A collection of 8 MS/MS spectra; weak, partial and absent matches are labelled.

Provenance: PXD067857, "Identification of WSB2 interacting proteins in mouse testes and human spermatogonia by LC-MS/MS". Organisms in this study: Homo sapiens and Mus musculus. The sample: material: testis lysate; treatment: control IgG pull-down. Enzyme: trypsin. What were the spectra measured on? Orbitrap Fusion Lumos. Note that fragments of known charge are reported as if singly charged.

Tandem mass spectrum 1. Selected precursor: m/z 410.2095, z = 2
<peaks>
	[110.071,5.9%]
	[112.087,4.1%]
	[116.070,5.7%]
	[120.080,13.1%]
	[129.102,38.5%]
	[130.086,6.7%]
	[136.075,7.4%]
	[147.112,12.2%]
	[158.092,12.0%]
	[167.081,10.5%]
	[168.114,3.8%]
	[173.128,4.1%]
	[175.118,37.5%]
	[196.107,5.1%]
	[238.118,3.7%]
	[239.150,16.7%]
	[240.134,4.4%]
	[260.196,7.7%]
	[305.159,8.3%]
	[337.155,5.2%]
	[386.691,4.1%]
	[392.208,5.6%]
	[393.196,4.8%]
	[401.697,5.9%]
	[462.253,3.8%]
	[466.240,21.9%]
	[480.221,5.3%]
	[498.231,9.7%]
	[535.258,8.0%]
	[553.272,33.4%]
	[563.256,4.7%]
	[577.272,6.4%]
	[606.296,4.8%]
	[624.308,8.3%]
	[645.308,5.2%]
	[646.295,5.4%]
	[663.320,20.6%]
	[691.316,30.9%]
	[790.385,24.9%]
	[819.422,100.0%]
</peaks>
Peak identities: -
Possible sequences: no confident match

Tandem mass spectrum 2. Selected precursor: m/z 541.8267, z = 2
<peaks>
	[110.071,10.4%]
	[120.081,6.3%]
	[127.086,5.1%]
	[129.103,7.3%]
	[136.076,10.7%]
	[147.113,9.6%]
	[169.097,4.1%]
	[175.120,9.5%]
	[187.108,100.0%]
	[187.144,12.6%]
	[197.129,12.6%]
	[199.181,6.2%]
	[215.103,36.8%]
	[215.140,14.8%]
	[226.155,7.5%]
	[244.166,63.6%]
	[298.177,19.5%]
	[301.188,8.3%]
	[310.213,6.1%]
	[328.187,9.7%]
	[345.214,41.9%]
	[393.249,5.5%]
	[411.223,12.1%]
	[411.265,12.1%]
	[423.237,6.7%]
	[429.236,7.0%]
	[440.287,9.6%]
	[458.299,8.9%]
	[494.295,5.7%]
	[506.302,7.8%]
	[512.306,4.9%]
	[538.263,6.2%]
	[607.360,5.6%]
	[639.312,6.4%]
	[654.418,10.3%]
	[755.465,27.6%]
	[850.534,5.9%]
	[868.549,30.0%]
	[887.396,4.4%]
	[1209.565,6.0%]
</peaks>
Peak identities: 147.113: y1; 244.166: y2; 345.214: y3; 458.299: y4; 654.418: y6; 755.465: y7; 868.549: y8; 215.103: b2; 328.187: b3; 429.236: b4; 129.103: y1-H2O; 226.155: y2-H2O; 440.287: y4-H2O; 850.534: y8-H2O; 411.223: b4-H2O; 187.108: a2; 187.144: internal LT-CO; 197.129: internal IT[-18.0106]; 215.140: internal LT; 298.177: internal TIT[-18.0106]; 310.213: internal IT[-18.0106]L
Possible sequences: {"DVLTIT[-18.0106]LTPK": "likely"}

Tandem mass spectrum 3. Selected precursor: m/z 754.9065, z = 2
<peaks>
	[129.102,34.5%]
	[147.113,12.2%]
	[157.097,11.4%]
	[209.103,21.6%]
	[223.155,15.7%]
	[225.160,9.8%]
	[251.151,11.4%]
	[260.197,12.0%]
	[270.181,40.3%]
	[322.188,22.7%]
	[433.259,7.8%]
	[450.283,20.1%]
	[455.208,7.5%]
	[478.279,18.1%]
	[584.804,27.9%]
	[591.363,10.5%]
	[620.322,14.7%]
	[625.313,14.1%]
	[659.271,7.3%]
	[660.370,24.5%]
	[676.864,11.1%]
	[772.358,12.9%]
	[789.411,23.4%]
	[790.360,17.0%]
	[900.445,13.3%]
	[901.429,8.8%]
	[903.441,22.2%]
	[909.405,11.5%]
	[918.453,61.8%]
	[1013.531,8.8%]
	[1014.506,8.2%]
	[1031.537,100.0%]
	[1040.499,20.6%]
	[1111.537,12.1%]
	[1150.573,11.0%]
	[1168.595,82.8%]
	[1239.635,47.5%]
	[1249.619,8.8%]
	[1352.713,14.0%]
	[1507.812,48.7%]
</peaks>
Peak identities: 147.113: y1; 260.197: y2; 660.370: y5; 789.411: y6; 918.453: y7; 1031.537: y8; 1168.595: y9; 584.804: y9^2; 1239.635: y10; 620.322: y10^2; 1352.713: y11; 676.864: y11^2; 157.097: b2; 270.181: b3; 478.279: b5; 591.363: b6; 1249.619: b11; 625.313: b11^2; 900.445: y7-H2O; 901.429: y7-NH3; 1013.531: y8-H2O; 1014.506: y8-NH3; 129.102: a2; 450.283: a5; 209.103: internal AH; 223.155: internal HL-CO; 251.151: internal HL; 322.188: internal LAH
Possible sequences: {"GVLAHLEEERDLK": "near certain"}
Modifications: none
Bonds covered: 9 of 12

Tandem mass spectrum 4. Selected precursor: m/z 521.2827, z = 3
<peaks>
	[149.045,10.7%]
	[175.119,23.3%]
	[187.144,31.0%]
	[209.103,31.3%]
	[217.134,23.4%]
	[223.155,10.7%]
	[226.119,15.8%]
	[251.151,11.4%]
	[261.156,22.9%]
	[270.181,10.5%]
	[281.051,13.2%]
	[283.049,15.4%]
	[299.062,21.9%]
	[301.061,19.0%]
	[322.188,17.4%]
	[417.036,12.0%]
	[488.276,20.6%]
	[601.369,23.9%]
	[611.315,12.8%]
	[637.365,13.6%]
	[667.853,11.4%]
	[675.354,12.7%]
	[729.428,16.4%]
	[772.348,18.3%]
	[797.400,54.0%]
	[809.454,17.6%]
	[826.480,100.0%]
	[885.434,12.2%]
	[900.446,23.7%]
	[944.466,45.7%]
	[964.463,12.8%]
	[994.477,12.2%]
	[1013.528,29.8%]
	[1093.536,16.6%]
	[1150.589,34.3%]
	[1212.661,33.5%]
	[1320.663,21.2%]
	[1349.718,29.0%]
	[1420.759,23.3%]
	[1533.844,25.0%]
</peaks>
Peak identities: 900.446: y7; 1013.528: y8; 1150.589: y9; 611.315: y10^2; 667.853: y11^2
Possible sequences: {"AGVLAHLEE[-18.0106]ERDLK": "long shot", "AGVLAHLE[-18.0106]EERDLK": "long shot", "AGVLAHLEEE[-18.0106]RDLK": "long shot", "AGVLAHLEEERD[-18.0106]LK": "long shot"}

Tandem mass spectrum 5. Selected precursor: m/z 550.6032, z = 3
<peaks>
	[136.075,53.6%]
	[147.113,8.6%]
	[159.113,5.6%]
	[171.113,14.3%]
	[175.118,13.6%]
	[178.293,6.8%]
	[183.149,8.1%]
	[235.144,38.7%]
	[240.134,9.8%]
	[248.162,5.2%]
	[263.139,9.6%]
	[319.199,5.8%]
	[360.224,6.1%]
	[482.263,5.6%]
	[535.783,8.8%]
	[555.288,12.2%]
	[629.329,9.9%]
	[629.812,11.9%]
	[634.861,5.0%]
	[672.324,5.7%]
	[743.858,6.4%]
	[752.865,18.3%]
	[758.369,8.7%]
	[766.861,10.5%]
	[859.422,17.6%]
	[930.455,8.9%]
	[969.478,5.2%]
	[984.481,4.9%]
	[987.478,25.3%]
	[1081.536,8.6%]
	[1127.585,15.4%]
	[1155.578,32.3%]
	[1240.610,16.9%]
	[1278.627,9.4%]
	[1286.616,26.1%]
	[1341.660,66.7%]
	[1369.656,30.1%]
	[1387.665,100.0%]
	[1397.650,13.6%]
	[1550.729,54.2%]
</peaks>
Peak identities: 175.118: y1; 535.783: y9^2; 1127.585: y10; 629.812: y11^2; 1387.665: y12; 1550.729: y13; 263.139: b2; 930.455: b8; 859.422: y7-NH3; 555.288: y10-H2O^2; 1240.610: y11-H2O; 1369.656: y12-H2O; 766.861: y13-H2O^2; 235.144: a2; 136.075: Imm-Y
Possible sequences: {"VYT[+27.9949]MGPPREELSSR": "likely", "[+27.9949]-VYTMGPPREELSSR": "long shot", "VYTMGPPREELS[+27.9949]SR": "long shot", "VYTMGPPREELSS[+27.9949]R": "long shot"}

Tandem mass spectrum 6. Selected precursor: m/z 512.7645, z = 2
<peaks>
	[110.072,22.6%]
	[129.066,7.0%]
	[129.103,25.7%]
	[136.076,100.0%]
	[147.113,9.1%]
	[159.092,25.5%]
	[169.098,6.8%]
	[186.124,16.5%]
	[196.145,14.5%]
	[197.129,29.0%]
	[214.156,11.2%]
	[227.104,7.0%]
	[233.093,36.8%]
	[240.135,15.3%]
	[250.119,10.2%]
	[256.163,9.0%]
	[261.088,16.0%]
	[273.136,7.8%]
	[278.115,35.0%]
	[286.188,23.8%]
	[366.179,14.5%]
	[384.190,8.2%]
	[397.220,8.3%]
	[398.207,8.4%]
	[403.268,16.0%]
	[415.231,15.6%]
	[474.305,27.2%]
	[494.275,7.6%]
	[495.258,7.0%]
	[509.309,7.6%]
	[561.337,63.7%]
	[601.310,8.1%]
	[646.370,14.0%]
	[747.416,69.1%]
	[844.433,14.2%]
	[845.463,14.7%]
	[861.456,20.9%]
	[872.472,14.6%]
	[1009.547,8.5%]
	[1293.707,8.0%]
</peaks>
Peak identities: 147.113: y1; 403.268: y3; 474.305: y4; 561.337: y5; 747.416: y6; 861.456: y7; 278.115: b2; 129.103: y1-H2O; 844.433: y7-NH3; 261.088: b2-NH3; 250.119: a2; 415.231: internal SAK[+57.0215]A; 136.076: Imm-Y; 159.092: Imm-W
Possible sequences: {"YNWSAK[+57.0215]AK": "likely"}

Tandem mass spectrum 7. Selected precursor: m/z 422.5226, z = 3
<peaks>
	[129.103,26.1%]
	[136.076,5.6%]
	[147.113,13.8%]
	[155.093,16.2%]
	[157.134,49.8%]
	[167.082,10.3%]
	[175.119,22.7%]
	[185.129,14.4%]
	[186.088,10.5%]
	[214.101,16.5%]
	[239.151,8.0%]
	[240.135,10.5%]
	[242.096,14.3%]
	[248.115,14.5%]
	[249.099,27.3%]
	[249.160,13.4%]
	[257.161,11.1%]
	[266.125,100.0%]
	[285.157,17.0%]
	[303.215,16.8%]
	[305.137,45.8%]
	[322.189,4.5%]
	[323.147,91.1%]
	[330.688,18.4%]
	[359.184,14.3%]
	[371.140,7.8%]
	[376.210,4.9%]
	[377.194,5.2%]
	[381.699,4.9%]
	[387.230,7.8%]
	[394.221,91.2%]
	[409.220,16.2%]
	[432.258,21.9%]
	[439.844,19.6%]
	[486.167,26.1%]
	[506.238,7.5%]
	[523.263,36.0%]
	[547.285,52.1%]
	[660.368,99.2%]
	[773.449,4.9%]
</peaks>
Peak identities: 175.119: y1; 322.189: y2; 409.220: y3; 523.263: y4; 381.699: y6^2; 506.238: y4-NH3; 242.096: b2-H2O; 371.140: b3-H2O; 486.167: b4-H2O
Possible sequences: {"QMEDE[-18.0106]KNSFR": "long shot"}

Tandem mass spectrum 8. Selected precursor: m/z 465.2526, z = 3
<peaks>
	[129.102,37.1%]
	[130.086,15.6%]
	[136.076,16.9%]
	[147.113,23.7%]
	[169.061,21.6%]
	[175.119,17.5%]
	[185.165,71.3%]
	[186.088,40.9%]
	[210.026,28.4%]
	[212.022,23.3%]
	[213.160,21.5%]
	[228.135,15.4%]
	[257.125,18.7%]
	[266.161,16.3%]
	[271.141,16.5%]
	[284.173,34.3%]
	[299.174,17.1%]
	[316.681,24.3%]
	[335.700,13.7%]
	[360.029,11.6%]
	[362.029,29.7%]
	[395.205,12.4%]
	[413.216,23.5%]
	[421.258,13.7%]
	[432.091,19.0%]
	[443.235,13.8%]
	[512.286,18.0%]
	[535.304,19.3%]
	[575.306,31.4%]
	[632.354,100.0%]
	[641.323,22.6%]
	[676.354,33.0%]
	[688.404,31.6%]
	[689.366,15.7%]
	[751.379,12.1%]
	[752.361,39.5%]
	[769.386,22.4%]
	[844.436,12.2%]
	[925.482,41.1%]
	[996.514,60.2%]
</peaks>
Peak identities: 147.113: y1; 284.173: y2; 413.216: y3; 512.286: y4; 641.323: y5; 769.386: y6; 925.482: y7; 996.514: y8; 213.160: b2; 129.102: y1-H2O; 130.086: y1-NH3; 266.161: y2-H2O; 395.205: y3-H2O; 751.379: y6-H2O; 752.361: y6-NH3; 185.165: a2; 257.125: internal GQA; 299.174: internal LGQ
Possible sequences: {"VLGQAK[+27.9949]QEVEHK": "very likely"}
Modifications: formylation on K6
Bonds covered: 9 of 11